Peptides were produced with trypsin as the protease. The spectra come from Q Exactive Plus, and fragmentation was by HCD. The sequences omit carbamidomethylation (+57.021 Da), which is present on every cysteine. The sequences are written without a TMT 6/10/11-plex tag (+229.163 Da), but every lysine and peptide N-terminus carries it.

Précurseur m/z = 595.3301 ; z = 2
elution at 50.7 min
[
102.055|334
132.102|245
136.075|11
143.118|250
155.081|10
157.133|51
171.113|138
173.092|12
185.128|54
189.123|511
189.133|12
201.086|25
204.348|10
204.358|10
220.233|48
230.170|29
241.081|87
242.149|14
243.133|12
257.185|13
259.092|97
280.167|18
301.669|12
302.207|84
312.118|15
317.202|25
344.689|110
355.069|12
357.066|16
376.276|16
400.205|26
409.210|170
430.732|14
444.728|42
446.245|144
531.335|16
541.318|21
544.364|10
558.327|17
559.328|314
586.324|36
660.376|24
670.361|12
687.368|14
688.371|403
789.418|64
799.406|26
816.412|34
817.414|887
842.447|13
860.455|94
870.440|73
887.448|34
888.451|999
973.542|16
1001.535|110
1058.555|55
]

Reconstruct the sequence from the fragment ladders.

The precursor ion at m/z 595.3301 carries charge 2+, so its neutral mass is 1188.646 Da.

y series, read from the C-terminus, starting from water plus a proton (19.018):
y1 132.102: +113.084 = L/I
y2 189.123: +57.021 = G
y3 302.207: +113.084 = L/I
MH+ exceeds the last y ion by 887.45, corresponding to an unassigned stretch

b series read N-terminus first; origin at a proton (1.007):
b1 317.202: +316.195 = S with the terminal +229.16
b2 446.245: +129.043 = E
b3 559.328: +113.083 = L/I
b4 688.371: +129.043 = E
b5 817.414: +129.043 = E
b6 888.451: +71.037 = A
b7 1001.535: +113.084 = L/I
b8 1058.555: +57.020 = G
The gap from the last b ion to the whole peptide (MH+, less water) is 113.09, which corresponds to L/I

The peptide that matches is SELEEALGL, with a calculated mass of 1188.644 Da. The masses do not tell L from I, so that choice is not read from the ladders.

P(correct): 99%
Assigned peaks:
102.06  immonium E
132.10  y_1
157.13  AL-28 internal
171.11  y_2-18
173.09  EA-28 internal
185.13  AL internal
189.12  y_2
201.09  EA internal
230.17  whole tag
241.08  EE-18 internal
242.15  ALG internal
243.13  EL internal
259.09  EE internal
302.21  y_3
317.20  b_1
446.25  b_2
531.34  a_3
541.32  b_3-18
559.33  b_3
586.32  prec-18^2
660.38  a_4
670.36  b_4-18
688.37  b_4
789.42  a_5
799.41  b_5-18
817.41  b_5
860.46  a_6
870.44  b_6-18
888.45  b_6
973.54  a_7
1001.54  b_7
1058.56  b_8